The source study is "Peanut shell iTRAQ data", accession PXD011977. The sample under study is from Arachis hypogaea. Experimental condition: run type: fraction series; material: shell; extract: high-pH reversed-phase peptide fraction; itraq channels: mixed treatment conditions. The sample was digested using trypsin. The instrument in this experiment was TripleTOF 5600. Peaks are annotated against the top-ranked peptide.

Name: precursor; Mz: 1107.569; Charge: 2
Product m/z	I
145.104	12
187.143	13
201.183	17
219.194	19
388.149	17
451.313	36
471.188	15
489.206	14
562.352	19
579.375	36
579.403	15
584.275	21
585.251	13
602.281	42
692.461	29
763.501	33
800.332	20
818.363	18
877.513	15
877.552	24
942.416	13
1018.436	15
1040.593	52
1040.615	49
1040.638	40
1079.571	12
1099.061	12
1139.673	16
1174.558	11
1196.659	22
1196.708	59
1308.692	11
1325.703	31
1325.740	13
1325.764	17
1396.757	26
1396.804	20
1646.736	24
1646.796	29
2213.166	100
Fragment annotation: y8 = 1196.708 | y6 = 1040.615 | b6 = 602.281 | y2 = 579.375 | y1 = 451.313 | y4 = 763.501 | y3 = 692.461 | y10 = 1396.757 | y5 = 877.552 | b6-H2O = 584.275 | b8-H2O = 800.332 | y2-NH3 = 562.352 | b8 = 818.363 | internal DSNA = 388.149 | y7 = 1139.673 | b10 = 1018.436 | a2 = 187.143 | b6-NH3 = 585.251 | y9 = 1325.740 | parent-NH3++ = 1099.061 | y9-NH3 = 1308.692
Sequence: TIDSNASEAEGVYNALQK(itraq8) - 99%
Formula: C87[13C]7H152N25[15N]O35
Share of listed intensity explained: 52%
Bond coverage: 11 of 17
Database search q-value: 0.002
Species: Arachis hypogaea
Order not fixed by the main ion series: T1-A6, S7-E8